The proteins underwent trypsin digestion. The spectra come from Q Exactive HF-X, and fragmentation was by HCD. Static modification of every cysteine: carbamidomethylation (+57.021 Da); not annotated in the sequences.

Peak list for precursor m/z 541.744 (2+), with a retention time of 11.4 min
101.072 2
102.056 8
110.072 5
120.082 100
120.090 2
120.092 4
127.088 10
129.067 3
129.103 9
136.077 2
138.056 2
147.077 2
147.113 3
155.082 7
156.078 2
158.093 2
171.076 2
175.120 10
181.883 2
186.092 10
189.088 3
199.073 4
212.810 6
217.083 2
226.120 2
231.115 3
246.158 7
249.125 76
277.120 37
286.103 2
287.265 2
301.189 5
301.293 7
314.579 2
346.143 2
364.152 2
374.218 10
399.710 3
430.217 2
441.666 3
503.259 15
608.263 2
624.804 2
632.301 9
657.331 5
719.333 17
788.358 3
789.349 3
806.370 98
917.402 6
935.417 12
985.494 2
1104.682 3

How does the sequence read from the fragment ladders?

Since the precursor at m/z 541.744 has charge 2+, its neutral mass is 1081.473 Da.

The y series goes from the C-terminus, and its starting value is water plus a proton (19.018):
y1 175.120: +156.102 = R
y2 246.158: +71.038 = A
y3 374.218: +128.060 = Q
y4 503.259: +129.041 = E
y5 632.301: +129.042 = E
y6 719.333: +87.032 = S
y7 806.370: +87.037 = S
y8 935.417: +129.047 = E
MH+ exceeds the last y ion by 147.06, corresponding to F

b-ion series, N-terminus onward, starting at 1.007 (a proton):
b2 277.120: +276.113 = a gap (could be E + F, in either order)
b3 364.152: +87.032 = S

The match is FESSEEQAR (calculated mass 1081.468 Da).

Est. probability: 0.99
Explained peaks:
101.072 imm. Q
102.056 imm. E
120.082 imm. F
158.093 y1-NH3
175.120 y1
189.088 internal ES-CO
199.073 internal ES-H2O
217.083 internal ES
246.158 y2
249.125 a2
277.120 b2
346.143 b3-H2O
364.152 b3
374.218 y3
503.259 y4
632.301 y5
719.333 y6
788.358 y7-H2O
789.349 y7-NH3
806.370 y7
917.402 y8-H2O
935.417 y8